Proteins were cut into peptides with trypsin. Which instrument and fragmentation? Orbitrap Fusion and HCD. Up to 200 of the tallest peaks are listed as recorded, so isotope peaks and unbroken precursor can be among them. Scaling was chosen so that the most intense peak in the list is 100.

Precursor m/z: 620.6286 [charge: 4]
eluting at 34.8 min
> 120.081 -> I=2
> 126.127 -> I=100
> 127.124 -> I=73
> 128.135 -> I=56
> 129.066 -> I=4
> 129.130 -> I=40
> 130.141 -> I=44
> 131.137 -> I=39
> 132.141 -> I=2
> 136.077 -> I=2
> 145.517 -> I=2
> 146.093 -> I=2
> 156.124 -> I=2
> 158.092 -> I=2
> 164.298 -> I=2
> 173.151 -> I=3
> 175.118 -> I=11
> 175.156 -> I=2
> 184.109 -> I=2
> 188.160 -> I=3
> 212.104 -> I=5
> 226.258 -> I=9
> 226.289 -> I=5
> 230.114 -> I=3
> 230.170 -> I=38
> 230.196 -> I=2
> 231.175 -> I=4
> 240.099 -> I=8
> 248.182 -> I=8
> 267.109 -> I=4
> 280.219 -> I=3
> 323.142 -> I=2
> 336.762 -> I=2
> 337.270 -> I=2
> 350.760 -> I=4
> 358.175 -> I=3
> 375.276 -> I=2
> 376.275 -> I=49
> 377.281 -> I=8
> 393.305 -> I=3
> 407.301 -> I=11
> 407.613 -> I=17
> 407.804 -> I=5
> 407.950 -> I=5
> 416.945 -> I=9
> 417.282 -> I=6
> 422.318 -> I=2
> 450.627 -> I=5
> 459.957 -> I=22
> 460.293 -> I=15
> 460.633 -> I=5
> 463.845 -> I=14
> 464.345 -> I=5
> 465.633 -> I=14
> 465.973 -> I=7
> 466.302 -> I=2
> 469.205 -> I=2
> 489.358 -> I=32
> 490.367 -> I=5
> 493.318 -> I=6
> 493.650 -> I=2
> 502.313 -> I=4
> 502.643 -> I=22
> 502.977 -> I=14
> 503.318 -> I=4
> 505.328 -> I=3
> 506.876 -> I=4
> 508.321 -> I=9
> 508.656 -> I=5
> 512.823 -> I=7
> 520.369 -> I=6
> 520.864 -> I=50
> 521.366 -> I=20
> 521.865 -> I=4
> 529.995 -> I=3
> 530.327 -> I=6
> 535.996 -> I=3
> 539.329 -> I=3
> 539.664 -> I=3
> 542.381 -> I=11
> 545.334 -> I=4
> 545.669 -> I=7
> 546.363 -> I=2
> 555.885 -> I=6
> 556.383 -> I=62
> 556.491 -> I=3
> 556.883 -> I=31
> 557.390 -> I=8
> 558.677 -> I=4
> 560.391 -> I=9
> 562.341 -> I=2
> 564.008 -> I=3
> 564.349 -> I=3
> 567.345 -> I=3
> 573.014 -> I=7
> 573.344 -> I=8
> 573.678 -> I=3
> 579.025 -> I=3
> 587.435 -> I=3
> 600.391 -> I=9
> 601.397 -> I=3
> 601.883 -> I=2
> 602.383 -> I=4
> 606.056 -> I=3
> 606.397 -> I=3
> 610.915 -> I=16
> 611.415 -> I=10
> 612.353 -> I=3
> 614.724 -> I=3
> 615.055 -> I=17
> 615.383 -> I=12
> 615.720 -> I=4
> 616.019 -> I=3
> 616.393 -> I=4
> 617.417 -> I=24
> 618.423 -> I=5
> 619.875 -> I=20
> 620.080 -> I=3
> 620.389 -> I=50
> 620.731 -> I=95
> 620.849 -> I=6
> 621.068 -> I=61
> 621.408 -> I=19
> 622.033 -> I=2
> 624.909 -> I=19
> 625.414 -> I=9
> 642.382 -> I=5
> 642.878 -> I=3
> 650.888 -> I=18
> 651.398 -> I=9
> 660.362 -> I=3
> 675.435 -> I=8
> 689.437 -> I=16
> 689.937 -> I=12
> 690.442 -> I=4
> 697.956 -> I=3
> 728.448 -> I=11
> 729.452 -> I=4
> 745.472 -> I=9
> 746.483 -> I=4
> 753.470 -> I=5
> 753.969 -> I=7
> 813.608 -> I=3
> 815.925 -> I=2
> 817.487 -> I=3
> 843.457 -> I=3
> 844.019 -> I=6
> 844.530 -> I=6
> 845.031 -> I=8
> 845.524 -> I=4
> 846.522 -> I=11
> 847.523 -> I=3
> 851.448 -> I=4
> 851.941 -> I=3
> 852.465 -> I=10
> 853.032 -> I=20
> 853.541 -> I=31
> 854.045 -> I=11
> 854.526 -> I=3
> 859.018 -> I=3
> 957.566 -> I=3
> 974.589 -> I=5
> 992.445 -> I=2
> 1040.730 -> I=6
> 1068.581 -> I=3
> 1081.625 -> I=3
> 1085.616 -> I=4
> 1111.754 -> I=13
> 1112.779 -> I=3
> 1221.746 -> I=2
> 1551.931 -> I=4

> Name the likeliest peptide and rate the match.
(tmt)-K(tmt)LLINAHEQQTQQLK(tmt) (confident, 99%)

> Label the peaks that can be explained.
{"126.13": "reporter ion", "127.12": "reporter ion", "128.14": "reporter ion", "129.13": "reporter ion", "130.14": "reporter ion", "131.14": "reporter ion", "132.14": "reporter ion M+1", "212.10": "internal-QT-H2O", "230.11": "internal-QT", "230.17": "cleaved tag", "231.18": "cleaved tag M+1", "267.11": "internal-HE", "350.76": "b2++", "358.18": "internal-QQT", "376.28": "y1", "377.28": "y1 M+1", "407.30": "b3++", "407.80": "b3++ M+1", "416.95": "b7+++", "417.28": "b7+++ M+1", "459.96": "b8+++", "460.29": "b8+++ M+1", "463.85": "b4++", "464.35": "b4++ M+1", "489.36": "y2", "502.64": "b9+++", "502.98": "b9+++ M+1", "520.86": "b5++", "521.37": "b5++ M+1", "521.87": "b5++ M+2", "545.33": "b10+++", "545.67": "b10+++ M+1", "556.38": "b6++", "556.88": "b6++ M+1", "557.39": "b6++ M+2", "579.03": "b11+++", "587.44": "b1", "600.39": "y3-NH3", "601.40": "y3-NH3 M+1", "617.42": "y3", "618.42": "y3 M+1", "624.91": "b7++", "625.41": "b7++ M+1", "689.44": "b8++", "689.94": "b8++ M+1", "690.44": "b8++ M+2", "728.45": "y4-NH3", "729.45": "y4-NH3 M+1", "745.47": "y4", "753.47": "b9++", "753.97": "b9++ M+1", "813.61": "b3", "817.49": "b10++", "846.52": "y5", "847.52": "y5 M+1", "859.02": "b11-H2O++", "957.57": "y6-NH3", "974.59": "y6", "1040.73": "b5", "1085.62": "y7-NH3", "1111.75": "b6"}

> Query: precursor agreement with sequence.
From the calculated m/z, 620.6295, an error of -1.5 ppm follows.